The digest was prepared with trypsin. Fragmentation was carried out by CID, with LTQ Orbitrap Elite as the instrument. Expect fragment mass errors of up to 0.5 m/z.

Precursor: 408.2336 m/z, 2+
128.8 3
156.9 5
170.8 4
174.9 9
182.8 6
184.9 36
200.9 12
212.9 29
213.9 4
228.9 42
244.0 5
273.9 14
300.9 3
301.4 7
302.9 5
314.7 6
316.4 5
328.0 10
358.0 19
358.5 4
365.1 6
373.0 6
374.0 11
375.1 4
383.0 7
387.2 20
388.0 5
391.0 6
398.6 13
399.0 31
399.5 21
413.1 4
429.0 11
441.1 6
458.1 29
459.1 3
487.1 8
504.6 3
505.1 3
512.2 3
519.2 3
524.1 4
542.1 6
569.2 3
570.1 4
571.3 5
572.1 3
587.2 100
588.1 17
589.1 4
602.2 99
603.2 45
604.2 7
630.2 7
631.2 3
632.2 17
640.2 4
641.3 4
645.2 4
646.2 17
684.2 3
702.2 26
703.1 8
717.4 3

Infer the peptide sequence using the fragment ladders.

With a charge of 2+, the precursor at m/z 408.2336 amounts to 814.453 Da as a neutral molecule.

y series, read from the C-terminus, beginning at water plus a proton (19.018):
y1 174.9: +155.9 = R
y2 273.9: +99.0 = V
y3 387.2: +113.3 = L/I
y4 458.1: +70.9 = A
y5 587.2: +129.1 = E
y6 702.2: +115.0 = D
How far from the last y ion to MH+? 113.3 = L/I

Starting from a proton (1.007), the b series reads from the N-terminus:
b2 228.9: +227.9 = perhaps D + L/I, or E + V, or M + P, or N + N (order unknown)
b3 358.0: +129.1 = E
b4 429.0: +71.0 = A
b5 542.1: +113.1 = L/I
MH+ minus water minus the last b ion: 255.3 = perhaps R + V (order unknown)

So the match is IDEAIVR, and its mass works out to 814.455 Da. These steps cannot tell L from I.

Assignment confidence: 99%
Annotation: 587.2 = y5 | 228.9 = b2 | 399.0 = precursor-H2O^2+ | 458.1 = y4 | 702.2 = y6 | 387.2 = y3 | 358.0 = b3 | 588.1 = y5 isotope | 273.9 = y2 | 200.9 = a2 | 429.0 = b4 | 174.9 = y1 | 703.1 = y6 isotope | 542.1 = b5 | 441.1 = y4-NH3 | 156.9 = y1-H2O | 388.0 = y3 isotope | 570.1 = y5-NH3 | 524.1 = b5-H2O | 459.1 = y4 isotope | 569.2 = y5-H2O | 684.2 = y6-H2O